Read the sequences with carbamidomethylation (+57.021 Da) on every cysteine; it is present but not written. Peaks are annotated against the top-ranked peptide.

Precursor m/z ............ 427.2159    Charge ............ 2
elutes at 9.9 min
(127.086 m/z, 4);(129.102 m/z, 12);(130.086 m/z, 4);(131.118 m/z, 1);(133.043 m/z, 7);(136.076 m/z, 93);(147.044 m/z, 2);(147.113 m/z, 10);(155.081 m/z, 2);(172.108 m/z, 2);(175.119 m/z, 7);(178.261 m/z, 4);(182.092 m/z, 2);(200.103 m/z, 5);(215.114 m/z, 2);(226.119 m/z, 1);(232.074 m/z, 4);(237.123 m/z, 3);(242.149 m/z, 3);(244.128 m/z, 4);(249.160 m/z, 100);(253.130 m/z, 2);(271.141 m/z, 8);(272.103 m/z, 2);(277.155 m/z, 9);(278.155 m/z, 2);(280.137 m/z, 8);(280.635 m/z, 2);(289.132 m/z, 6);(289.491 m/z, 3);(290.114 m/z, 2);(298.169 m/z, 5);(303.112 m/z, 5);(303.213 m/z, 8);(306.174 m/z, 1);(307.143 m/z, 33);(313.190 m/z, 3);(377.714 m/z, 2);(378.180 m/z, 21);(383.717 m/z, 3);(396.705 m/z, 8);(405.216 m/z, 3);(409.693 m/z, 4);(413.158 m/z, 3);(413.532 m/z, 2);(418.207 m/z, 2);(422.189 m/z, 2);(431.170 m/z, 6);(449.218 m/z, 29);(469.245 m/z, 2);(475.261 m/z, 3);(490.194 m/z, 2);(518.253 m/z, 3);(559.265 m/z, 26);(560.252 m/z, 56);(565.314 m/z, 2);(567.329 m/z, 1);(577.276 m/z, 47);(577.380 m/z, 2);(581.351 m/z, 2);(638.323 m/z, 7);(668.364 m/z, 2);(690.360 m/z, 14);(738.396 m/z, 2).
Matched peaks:
- y1, 147.113
- y2, 307.143
- y3, 378.180
- y4, 449.218
- y5, 577.276
- y6, 690.360
- b2, 277.155
- b3, 405.216
- y1-H2O, 129.102
- y1-NH3, 130.086
- y2-H2O, 289.132
- y2-NH3, 290.114
- y5-NH3, 560.252
- a2, 249.160
- prec-H2O++, 418.207
- int(QA-CO), 172.108
- int(QA), 200.103
- int(AC), 232.074
- int(IQ), 242.149
- int(QAA), 271.141
- int(AAC), 303.112
- int(QAAC), 431.170
- immonium C(cam), 133.043
- immonium Y, 136.076
Candidates:
1. YIQAACK: near certain, 99%
PTMs: only the fixed ones | Backbone bonds with an ion: 6 of 6 | Order taken from the database: none

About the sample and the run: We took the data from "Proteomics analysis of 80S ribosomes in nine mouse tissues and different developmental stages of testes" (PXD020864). The sample under study is from Mus musculus. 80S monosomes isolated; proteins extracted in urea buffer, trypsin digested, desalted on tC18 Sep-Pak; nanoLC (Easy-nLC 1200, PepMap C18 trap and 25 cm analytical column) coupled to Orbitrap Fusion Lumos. Sample details: material: kidney; time: adult; extract: 80S ribosome (monosome) proteins. The protease here was trypsin. Run on Orbitrap Fusion Lumos, fragmented with HCD.